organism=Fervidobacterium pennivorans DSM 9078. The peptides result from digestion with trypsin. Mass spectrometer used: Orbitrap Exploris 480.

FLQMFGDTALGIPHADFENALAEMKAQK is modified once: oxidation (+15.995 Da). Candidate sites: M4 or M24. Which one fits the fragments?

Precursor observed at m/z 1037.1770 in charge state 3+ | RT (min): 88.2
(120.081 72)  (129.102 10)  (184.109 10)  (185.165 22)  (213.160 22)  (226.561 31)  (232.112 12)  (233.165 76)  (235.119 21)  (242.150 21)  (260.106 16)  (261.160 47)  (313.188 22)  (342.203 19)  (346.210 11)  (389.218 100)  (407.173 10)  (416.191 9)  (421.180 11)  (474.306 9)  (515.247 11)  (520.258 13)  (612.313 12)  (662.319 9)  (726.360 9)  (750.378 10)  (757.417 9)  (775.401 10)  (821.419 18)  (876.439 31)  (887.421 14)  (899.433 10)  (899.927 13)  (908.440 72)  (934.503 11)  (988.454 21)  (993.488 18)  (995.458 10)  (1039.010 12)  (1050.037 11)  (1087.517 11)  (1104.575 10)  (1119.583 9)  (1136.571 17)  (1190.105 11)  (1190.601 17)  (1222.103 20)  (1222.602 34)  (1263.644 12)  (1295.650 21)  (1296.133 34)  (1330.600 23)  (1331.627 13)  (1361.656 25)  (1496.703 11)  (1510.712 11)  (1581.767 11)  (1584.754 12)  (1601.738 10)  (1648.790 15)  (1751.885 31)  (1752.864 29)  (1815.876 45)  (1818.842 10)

The modification must be on M24, not on M4, to fit y16^2 at 908.440, y24^2 at 1295.650 and y16 at 1815.876. Position of the modification: M24. Written out: FLQMFGDTALGIPHADFENALAEM(+15.99)KAQK.

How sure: 99%
Ion assignments:
y3	346.210
y4	474.306
y6	750.378
y7	821.419
y8	934.503
y10	1119.583
y13	1510.712
y14	1581.767
y16	1815.876
y16^2	908.440
y18^2	993.488
y19^2	1050.037
y23^2	1222.103
y24^2	1295.650
b2	261.160
b3	389.218
b4	520.258
y1-H2O	129.102
y7-CH4SO	757.417
y16-CH4SO^2	876.439
y16-H2O^2	899.433
y16-NH3^2	899.927
y23-CH4SO^2	1190.105
y24-CH4SO^2	1263.644
a2	233.165
internal QM-CO	232.112
internal PH	235.119
internal LQ	242.150
internal QM	260.106
internal QMF	407.173
internal PHAD	421.180
F immonium	120.081
y23-CH4SO^2 isotope	1190.601
y23^2 isotope	1222.602